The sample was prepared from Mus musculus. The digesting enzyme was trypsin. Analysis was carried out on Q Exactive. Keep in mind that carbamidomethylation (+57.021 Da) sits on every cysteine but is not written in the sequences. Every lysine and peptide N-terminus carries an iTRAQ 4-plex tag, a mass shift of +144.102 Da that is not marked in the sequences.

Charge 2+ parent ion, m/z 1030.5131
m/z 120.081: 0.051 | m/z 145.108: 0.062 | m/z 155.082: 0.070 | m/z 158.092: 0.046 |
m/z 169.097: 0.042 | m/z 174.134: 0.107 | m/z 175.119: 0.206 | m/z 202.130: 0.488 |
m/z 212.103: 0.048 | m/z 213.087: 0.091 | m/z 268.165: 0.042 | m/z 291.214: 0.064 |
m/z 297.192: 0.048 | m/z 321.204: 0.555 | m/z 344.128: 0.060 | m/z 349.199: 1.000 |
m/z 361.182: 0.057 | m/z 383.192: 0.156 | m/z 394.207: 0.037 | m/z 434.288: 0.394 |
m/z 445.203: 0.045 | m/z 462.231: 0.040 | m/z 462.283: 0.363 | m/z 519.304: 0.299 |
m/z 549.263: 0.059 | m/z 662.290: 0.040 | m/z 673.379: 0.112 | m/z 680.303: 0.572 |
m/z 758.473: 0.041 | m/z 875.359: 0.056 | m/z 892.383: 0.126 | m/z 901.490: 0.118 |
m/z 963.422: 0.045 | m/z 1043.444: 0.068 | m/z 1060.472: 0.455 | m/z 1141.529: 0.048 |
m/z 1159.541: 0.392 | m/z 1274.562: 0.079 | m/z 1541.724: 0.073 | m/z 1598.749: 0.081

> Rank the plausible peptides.
GFIGPGIDVPAPDMSTGER (99%)

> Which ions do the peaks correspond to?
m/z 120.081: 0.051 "imm F" | m/z 145.108: 0.062 "tag ion" | m/z 155.082: 0.070 "int(GP)" | m/z 158.092: 0.046 "y1-NH3" |
m/z 169.097: 0.042 "int(PA)" | m/z 174.134: 0.107 "a1" | m/z 175.119: 0.206 "y1" | m/z 202.130: 0.488 "b1" |
m/z 212.103: 0.048 "int(GPG)" | m/z 213.087: 0.091 "int(PD)" | m/z 268.165: 0.042 "int(IGP)" | m/z 291.214: 0.064 "n/a" |
m/z 297.192: 0.048 "n/a" | m/z 321.204: 0.555 "a2" | m/z 344.128: 0.060 "int(PDM)" | m/z 349.199: 1.000 "b2" |
m/z 361.182: 0.057 "y3" | m/z 383.192: 0.156 "int(PGID)" | m/z 394.207: 0.037 "n/a" | m/z 434.288: 0.394 "a3" |
m/z 445.203: 0.045 "y4-NH3" | m/z 462.231: 0.040 "y4" | m/z 462.283: 0.363 "b3" | m/z 519.304: 0.299 "b4" |
m/z 549.263: 0.059 "y5" | m/z 662.290: 0.040 "y6-H2O" | m/z 673.379: 0.112 "b6" | m/z 680.303: 0.572 "y6" |
m/z 758.473: 0.041 "n/a" | m/z 875.359: 0.056 "y8-NH3" | m/z 892.383: 0.126 "y8" | m/z 901.490: 0.118 "b8" |
m/z 963.422: 0.045 "y9" | m/z 1043.444: 0.068 "y10-NH3" | m/z 1060.472: 0.455 "y10" | m/z 1141.529: 0.048 "y11-H2O" |
m/z 1159.541: 0.392 "y11" | m/z 1274.562: 0.079 "y12" | m/z 1541.724: 0.073 "y15" | m/z 1598.749: 0.081 "y16"